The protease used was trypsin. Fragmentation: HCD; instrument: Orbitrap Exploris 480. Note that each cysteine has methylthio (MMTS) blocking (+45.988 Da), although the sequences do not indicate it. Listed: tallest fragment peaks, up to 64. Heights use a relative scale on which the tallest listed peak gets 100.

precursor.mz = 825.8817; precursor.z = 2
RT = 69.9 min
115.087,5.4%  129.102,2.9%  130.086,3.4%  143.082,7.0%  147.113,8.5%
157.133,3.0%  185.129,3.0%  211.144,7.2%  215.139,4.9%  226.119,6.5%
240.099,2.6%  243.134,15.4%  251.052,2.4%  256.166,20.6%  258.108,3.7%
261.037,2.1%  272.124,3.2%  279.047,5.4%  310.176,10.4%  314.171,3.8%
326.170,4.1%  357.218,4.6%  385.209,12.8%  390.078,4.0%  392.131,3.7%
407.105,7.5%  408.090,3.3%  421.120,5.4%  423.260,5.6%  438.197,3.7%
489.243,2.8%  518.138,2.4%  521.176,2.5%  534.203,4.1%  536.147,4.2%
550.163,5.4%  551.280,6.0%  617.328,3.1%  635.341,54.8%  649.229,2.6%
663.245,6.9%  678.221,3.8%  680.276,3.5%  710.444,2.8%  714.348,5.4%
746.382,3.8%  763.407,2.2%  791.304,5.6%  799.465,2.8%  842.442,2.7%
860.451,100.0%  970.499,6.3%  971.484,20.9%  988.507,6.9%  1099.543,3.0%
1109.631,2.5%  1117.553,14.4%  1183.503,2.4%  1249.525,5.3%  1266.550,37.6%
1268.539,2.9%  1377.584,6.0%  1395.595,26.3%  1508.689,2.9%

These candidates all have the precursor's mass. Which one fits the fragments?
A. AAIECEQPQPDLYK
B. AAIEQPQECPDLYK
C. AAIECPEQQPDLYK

The peptide is AAIECEQPQPDLYK (A).

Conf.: very strong, 99%
Ions assigned: 147.113 [y1] | 310.176 [y2] | 423.260 [y3] | 635.341 [y5] | 860.451 [y7] | 988.507 [y8] | 1117.553 [y9] | 1266.550 [y10] | 1395.595 [y11] | 1508.689 [y12] | 143.082 [b2] | 256.166 [b3] | 385.209 [b4] | 534.203 [b5] | 663.245 [b6] | 791.304 [b7] | 129.102 [y1-H2O] | 130.086 [y1-NH3] | 617.328 [y5-H2O] | 842.442 [y7-H2O] | 970.499 [y8-H2O] | 971.484 [y8-NH3] | 1099.543 [y9-H2O] | 1249.525 [y10-NH3] | 1377.584 [y11-H2O] | 115.087 [a2] | 157.133 [internal AI-CO] | 185.129 [internal AI] | 215.139 [internal IE-CO] | 226.119 [internal QP] | 240.099 [internal EQ-H2O] | 243.134 [internal IE] | 251.052 [internal EC-CO] | 258.108 [internal EQ] | 261.037 [internal EC-H2O] | 279.047 [internal EC] | 314.171 [internal AIE] | 326.170 [internal PDL] | 390.078 [internal ECE-H2O] | 392.131 [internal IEC] | 407.105 [internal CEQ] | 408.090 [internal ECE] | 438.197 [internal PQPD] | 521.176 [internal IECE] | 536.147 [internal ECEQ] | 551.280 [internal PQPDL] | 714.348 [internal PQPDLY]